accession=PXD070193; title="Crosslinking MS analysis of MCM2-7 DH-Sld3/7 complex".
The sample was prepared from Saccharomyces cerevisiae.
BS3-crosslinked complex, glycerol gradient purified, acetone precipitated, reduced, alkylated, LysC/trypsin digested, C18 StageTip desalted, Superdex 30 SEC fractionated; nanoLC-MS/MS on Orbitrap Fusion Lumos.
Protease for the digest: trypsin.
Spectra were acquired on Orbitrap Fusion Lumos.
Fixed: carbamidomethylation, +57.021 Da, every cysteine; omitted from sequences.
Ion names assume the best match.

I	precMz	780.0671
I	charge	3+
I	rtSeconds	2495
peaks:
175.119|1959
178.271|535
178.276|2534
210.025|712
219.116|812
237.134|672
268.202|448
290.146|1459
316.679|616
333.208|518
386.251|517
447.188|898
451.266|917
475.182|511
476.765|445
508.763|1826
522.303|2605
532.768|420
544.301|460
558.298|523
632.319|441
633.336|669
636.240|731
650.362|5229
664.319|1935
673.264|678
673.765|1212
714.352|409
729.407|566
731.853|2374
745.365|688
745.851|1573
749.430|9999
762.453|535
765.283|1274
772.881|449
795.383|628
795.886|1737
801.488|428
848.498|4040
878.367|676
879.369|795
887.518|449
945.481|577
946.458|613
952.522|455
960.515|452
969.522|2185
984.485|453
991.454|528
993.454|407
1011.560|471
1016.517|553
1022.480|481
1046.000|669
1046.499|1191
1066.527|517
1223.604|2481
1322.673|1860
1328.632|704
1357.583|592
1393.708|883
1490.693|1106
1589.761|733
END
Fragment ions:
| m/z | ion |
|---|---|
| 175.119 | y1 |
| 451.266 | y3 |
| 522.303 | y4 |
| 650.362 | y5 |
| 749.430 | y6 |
| 848.498 | y7 |
| 1011.560 | y8 |
| 1223.604 | y10 |
| 1322.673 | y11 |
| 1393.708 | y12 |
| 386.251 | b3 |
| 729.407 | b6 |
| 945.481 | b8 |
| 1016.517 | b9 |
| 508.763 | b9²⁺ |
| 558.298 | b10²⁺ |
| 664.319 | b12²⁺ |
| 1490.693 | b13 |
| 745.851 | b13²⁺ |
| 1589.761 | b14 |
| 795.383 | b14²⁺ |
| 633.336 | y5-NH3 |
| 952.522 | b9-CH4SO |
| 475.182 | int VN[Ammonia-loss]DY |
Best match: TKRPVM[Oxidation]SEAVN[Ammonia-loss]DYVVQAYIR, 0.70; else another sequence or form, 0.30